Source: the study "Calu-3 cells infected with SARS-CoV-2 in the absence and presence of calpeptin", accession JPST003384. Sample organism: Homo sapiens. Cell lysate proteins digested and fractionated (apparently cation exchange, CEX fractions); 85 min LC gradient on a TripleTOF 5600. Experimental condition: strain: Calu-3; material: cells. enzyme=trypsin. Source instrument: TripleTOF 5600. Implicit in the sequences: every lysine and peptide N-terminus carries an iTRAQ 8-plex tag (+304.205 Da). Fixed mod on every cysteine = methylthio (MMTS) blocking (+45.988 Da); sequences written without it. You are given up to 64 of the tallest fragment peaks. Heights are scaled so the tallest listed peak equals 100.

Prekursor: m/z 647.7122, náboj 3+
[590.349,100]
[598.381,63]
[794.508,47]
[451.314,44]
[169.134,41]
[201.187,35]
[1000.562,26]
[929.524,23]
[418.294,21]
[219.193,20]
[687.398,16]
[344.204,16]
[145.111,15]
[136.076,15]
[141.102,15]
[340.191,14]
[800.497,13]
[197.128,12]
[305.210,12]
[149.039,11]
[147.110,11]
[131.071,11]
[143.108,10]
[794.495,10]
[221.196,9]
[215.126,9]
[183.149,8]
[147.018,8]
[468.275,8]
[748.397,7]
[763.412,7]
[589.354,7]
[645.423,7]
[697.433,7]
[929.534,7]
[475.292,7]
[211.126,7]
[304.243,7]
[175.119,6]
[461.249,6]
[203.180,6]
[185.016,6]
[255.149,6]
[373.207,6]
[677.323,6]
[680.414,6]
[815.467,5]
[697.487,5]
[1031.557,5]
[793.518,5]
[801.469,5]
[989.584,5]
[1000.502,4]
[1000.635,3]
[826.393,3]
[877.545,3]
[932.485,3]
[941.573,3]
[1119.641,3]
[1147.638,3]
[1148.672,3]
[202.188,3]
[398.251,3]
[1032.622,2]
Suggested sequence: LGDPLEAFPVFK
Estimated probability: 99%
Precursor mass error: -4.4 ppm | Backbone bonds with an ion: 9 of 11 | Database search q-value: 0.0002
Fragment assignments: internal PV-CO 169.13, internal PV 197.13, b1 418.29, y1 451.31, b3 590.35, y2 598.38, b4 687.40, y4 794.51, b5 800.50, b6 929.52, y5 941.57, b7 1000.56, a8 1119.64, b8 1147.64